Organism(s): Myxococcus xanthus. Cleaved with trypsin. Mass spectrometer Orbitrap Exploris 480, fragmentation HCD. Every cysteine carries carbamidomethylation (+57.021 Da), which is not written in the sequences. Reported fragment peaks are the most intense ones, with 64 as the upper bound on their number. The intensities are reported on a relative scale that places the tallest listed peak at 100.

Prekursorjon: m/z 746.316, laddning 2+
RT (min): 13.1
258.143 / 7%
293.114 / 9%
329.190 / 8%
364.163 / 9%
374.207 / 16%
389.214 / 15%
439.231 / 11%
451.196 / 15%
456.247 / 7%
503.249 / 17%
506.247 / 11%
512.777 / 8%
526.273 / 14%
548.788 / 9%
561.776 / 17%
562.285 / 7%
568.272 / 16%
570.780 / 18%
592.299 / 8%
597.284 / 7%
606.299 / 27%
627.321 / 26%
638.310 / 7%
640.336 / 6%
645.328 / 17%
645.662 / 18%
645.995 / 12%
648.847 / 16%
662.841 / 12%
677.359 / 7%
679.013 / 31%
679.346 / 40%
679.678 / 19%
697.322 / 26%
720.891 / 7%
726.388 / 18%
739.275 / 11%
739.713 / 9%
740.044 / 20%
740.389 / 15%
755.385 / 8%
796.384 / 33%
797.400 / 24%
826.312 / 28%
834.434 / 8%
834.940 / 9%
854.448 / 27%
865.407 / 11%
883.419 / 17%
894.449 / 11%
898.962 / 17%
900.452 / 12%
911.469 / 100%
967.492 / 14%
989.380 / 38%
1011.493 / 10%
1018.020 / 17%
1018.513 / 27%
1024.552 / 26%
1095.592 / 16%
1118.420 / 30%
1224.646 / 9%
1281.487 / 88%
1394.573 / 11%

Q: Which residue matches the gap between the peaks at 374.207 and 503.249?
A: Spacing 129.042 -> glutamate (E), residue mass 129.043.

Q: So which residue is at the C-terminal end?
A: Lysine (K)

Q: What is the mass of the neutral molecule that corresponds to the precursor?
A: Result 1490.617 Da; calc: (m/z − 1.00728) × 2.

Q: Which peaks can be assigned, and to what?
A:
mz,ion
364.163,y3+
451.196,y4+
739.275,y6+
826.312,y7+
989.380,y8+
1118.420,y9+
1281.487,y10+
1394.573,y11+
374.207,b3+
503.249,b4+

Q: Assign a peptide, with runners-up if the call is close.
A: PIYEYSCQSCGK
Reliability: 99%
Probable co-eluting peptide: TVTHEEVSKEALGGAVTHNQK [z=3] - y3+ 389.214, b4+ 439.231, y4+ 526.273, b5+ 568.272, y5+ 627.321, y6+ 726.388, b7+ 796.384, y8+ 854.448, b8+ 883.419, y9+ 911.469, y10+ 1024.552, y11+ 1095.592